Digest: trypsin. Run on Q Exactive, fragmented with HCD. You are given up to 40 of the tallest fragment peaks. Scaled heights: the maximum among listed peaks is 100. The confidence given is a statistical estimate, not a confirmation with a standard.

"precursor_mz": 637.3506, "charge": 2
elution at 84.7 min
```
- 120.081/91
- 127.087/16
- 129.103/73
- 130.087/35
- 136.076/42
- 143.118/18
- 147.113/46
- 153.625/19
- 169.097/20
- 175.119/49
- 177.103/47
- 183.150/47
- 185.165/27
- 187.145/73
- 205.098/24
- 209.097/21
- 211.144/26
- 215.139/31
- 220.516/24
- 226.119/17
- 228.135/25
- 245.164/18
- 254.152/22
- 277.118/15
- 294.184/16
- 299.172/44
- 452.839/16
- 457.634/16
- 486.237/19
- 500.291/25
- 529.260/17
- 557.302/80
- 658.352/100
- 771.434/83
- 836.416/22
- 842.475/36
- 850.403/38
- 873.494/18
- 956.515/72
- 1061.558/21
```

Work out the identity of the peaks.
120.081 imm F | 175.119 y1 | 177.103 a2 | 187.145 internal LT-28 | 205.098 b2 | 215.139 internal LT | 228.135 internal IN | 254.152 internal GPV | 299.172 internal INA | 486.237 b5-17 | 500.291 y4 | 557.302 y5 | 658.352 y6 | 771.434 y7 | 842.475 y8 | 956.515 y9

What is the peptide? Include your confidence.
GFINALTGPVER
Assignment confidence: 0.99
Competing matches: n/a